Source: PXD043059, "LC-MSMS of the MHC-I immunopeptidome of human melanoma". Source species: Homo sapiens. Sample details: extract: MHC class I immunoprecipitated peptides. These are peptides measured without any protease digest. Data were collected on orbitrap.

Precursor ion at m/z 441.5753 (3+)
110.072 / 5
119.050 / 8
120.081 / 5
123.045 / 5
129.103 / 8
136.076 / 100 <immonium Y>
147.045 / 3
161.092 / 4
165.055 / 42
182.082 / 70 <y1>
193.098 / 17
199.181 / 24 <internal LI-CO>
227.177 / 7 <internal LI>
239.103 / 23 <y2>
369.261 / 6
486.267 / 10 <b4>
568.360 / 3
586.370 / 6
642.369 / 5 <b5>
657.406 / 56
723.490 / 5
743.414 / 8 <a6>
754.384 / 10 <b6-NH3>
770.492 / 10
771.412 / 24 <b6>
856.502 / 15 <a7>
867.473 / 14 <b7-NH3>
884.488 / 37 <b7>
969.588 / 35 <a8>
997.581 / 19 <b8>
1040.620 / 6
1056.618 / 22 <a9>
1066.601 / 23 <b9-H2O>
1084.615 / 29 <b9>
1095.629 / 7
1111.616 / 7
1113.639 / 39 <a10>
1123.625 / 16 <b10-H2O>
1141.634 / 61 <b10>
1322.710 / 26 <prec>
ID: RTLDRELISGY, high
Elemental formula: C57H95N17O19
Calculated monoisotopic mass: 1321.6990 Da
Protein: Protocadherin gamma-A1 (PCDHGA1, Q9Y5H4)
Position in protein: 408-418
Observed mass: 1321.704 Da
Order not fixed by the main ion series: R1-D4